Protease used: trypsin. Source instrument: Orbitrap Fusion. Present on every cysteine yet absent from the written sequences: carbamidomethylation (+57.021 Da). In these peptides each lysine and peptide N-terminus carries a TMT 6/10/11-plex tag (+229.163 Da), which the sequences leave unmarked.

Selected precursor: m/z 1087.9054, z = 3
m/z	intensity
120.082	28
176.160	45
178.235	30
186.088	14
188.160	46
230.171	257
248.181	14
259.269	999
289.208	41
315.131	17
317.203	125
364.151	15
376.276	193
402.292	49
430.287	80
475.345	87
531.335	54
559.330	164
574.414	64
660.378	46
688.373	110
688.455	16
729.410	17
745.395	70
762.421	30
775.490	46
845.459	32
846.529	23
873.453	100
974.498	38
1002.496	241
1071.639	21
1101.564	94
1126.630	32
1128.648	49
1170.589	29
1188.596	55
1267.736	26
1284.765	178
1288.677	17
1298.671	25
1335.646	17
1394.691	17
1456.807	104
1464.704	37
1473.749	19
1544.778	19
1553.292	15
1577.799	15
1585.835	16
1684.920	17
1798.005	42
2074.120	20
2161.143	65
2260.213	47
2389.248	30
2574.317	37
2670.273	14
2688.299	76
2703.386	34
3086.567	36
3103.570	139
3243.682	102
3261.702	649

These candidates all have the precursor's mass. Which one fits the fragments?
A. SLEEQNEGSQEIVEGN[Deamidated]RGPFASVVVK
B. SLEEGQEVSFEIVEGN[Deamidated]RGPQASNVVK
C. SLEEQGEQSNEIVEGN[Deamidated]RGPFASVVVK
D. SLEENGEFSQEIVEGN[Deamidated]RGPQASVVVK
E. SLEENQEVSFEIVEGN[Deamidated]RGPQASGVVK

Option: B; peptide: SLEEGQEVSFEIVEGN[Deamidated]RGPQASNVVK.

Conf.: 0.99
Assigned peaks:
| m/z | ion |
|---|---|
| 120.082 | imm(F) |
| 186.088 | internal GQ |
| 230.171 | intact tag |
| 289.208 | a1 |
| 315.131 | internal EGQ |
| 317.203 | b1 |
| 364.151 | internal SFE |
| 376.276 | y1 |
| 402.292 | a2 |
| 430.287 | b2 |
| 475.345 | y2 |
| 531.335 | a3 |
| 559.330 | b3 |
| 574.414 | y3 |
| 660.378 | a4 |
| 688.373 | b4 |
| 688.455 | y4 |
| 745.395 | b5 |
| 775.490 | y5 |
| 845.459 | a6 |
| 846.529 | y6 |
| 873.453 | b6 |
| 974.498 | a7 |
| 1002.496 | b7 |
| 1071.639 | y8 |
| 1101.564 | b8 |
| 1170.589 | b9-H2O |
| 1188.596 | b9 |
| 1267.736 | y10-NH3 |
| 1284.765 | y10 |
| 1456.807 | y12 |
| 1464.704 | b11 |
| 1577.799 | b12 |
| 1684.920 | y14 |
| 1798.005 | y15 |
| 2074.120 | y17 |
| 2161.143 | y18 |
| 2260.213 | y19 |
| 2389.248 | y20 |
| 2670.273 | b23-H2O |
| 2688.299 | b23 |
| 2703.386 | y23 |
| 3261.702 | precursor |